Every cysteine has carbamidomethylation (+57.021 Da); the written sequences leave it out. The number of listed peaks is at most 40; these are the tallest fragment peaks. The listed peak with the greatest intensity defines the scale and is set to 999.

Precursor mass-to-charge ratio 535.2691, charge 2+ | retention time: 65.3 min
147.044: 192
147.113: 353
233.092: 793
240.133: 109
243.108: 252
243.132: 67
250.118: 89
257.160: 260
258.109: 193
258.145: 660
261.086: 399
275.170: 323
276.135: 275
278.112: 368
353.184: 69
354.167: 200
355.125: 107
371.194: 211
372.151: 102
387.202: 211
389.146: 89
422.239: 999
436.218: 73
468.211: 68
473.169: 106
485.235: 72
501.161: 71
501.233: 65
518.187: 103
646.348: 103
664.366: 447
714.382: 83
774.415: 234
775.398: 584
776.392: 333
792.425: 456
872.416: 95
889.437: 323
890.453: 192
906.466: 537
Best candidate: YNQELFQK [99%]
Calculated mass: 1068.5240 Da
Precursor mass error: -0.3 ppm
Intensity explained: 74%
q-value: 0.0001
Protein's organism: Bdellovibrio bacteriovorus
Measured neutral mass: 1068.524 Da
Order not fixed by the main ion series: E4-L5
Ion assignments: y(1) (147.113) | internal NQ (243.108) | internal EL (243.132) | a(2) (250.118) | y(2)-H2O (257.160) | internal QE (258.109) | y(2)-NH3 (258.145) | b(2)-NH3 (261.086) | y(2) (275.170) | internal FQ (276.135) | b(2) (278.112) | internal QEL-H2O (353.184) | internal QEL (371.194) | internal NQE (372.151) | b(3)-NH3 (389.146) | y(3) (422.239) | internal NQEL (485.235) | b(4)-NH3 (518.187) | y(5)-H2O (646.348) | y(5) (664.366) | y(6)-H2O (774.415) | y(6)-NH3 (775.398) | y(6) (792.425) | y(7)-NH3 (889.437) | y(7) (906.466)

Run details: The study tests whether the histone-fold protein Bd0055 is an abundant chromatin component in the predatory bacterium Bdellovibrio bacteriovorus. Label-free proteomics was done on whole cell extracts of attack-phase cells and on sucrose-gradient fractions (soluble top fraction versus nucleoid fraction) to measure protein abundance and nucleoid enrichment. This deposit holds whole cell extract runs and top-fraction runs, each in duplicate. Conditions of this sample: organism: Bdellovibrio bacteriovorus; material: cells; extract: whole cell extract; method: Q Exactive, HCD, 120 min gradient. Proteolytic enzyme: trypsin. Peptide fragmentation: HCD.